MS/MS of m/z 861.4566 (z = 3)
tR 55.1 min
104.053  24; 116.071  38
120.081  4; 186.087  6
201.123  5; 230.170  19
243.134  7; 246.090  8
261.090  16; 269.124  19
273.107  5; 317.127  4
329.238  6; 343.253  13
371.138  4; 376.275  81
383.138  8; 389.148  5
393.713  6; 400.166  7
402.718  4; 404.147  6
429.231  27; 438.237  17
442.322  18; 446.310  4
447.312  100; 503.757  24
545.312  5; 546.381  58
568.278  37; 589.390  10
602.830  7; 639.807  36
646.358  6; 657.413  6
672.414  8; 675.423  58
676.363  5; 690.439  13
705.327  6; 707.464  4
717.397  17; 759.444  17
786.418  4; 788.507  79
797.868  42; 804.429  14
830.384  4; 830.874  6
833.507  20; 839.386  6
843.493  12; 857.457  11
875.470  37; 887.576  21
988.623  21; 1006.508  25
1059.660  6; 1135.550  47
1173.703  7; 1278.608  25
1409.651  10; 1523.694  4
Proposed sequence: [TMT6plex]-VSETATAMEEMNATVIEVAK[TMT6plex]
Conf.: very strong
Chemical formula: C104[13C]8H190N24[15N]2O38S2 | Calculated mass: 2581.3385 Da | Error: +3.7 ppm | Explained intensity: 51% | Measured neutral mass: 2581.348 Da
Fragment ions: 104.053 imm(M), 186.087 int NA, 201.123 int TV, 230.170 whole tag, 243.134 int IE, 246.090 int MN, 261.090 int ME, 317.127 int MNA, 329.238 b1, 376.275 y1, 447.312 y2, 545.312 b3, 546.381 y3, 646.358 b4, 657.413 y4-H2O, 675.423 y4, 717.397 b5, 788.507 y5, 887.576 y6, 988.623 y7, 1059.660 y8, 1173.703 y9, 1278.608 b10, 1409.651 b11, 1523.694 b12

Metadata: The sample was sourced from Oceanidesulfovibrio marinus. Conditions of this sample: run type: fraction series; strain: CS1; material: cells. Digest: trypsin. Instrument = Q Exactive Plus; fragmentation = HCD.